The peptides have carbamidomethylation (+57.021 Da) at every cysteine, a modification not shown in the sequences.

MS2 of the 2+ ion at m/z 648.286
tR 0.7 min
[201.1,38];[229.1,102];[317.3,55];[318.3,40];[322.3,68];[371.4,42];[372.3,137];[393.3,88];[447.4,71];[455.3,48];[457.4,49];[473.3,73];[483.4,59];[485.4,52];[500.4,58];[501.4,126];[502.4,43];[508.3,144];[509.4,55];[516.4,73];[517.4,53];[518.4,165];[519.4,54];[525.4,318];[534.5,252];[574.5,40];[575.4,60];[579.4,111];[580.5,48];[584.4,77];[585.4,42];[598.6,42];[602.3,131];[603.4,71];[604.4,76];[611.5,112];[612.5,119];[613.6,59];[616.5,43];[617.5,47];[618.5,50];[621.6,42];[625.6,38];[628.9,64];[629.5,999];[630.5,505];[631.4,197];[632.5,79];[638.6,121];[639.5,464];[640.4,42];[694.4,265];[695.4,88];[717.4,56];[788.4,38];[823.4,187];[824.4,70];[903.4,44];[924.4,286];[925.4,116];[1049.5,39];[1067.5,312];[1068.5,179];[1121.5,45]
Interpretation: VEE(me)TEDADAFR
ID confidence: highly likely
Calculated mass: 1294.5677 Da
Matched intensity: 51%
Backbone bonds with an ion: 9 of 10
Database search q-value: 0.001
Precursor neutral mass: 1294.557 Da
Residues the ladder does not order: V1-E2
Fragment annotation:
[201.1,38] a2;[229.1,102] b2;[317.3,55] unassigned;[318.3,40] unassigned;[322.3,68] y2;[371.4,42] unassigned;[372.3,137] b3;[393.3,88] y3;[447.4,71] unassigned;[455.3,48] b4-H2O;[457.4,49] unassigned;[473.3,73] b4;[483.4,59] unassigned;[485.4,52] unassigned;[500.4,58] unassigned;[501.4,126] unassigned;[502.4,43] unassigned;[508.3,144] y4;[509.4,55] y4+i;[516.4,73] unassigned;[517.4,53] unassigned;[518.4,165] unassigned;[519.4,54] unassigned;[525.4,318] y9-H2O^2;[534.5,252] y9^2;[574.5,40] unassigned;[575.4,60] unassigned;[579.4,111] y5;[580.5,48] y5+i;[584.4,77] b5-H2O;[585.4,42] unassigned;[598.6,42] unassigned;[602.3,131] b5;[603.4,71] unassigned;[604.4,76] unassigned;[611.5,112] unassigned;[612.5,119] unassigned;[613.6,59] unassigned;[616.5,43] unassigned;[617.5,47] unassigned;[618.5,50] unassigned;[621.6,42] unassigned;[625.6,38] unassigned;[628.9,64] unassigned;[629.5,999] unassigned;[630.5,505] unassigned;[631.4,197] unassigned;[632.5,79] unassigned;[638.6,121] unassigned;[639.5,464] parent-H2O^2;[640.4,42] unassigned;[694.4,265] y6;[695.4,88] y6+i;[717.4,56] b6;[788.4,38] b7;[823.4,187] y7;[824.4,70] y7+i;[903.4,44] b8;[924.4,286] y8;[925.4,116] y8+i;[1049.5,39] y9-H2O;[1067.5,312] y9;[1068.5,179] y9+i;[1121.5,45] b10

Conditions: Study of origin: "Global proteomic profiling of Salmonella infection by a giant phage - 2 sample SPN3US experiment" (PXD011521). The peptides result from digestion with trypsin. The instrument in this experiment was LTQ Orbitrap Velos. Expect fragment mass errors of up to 0.5 m/z.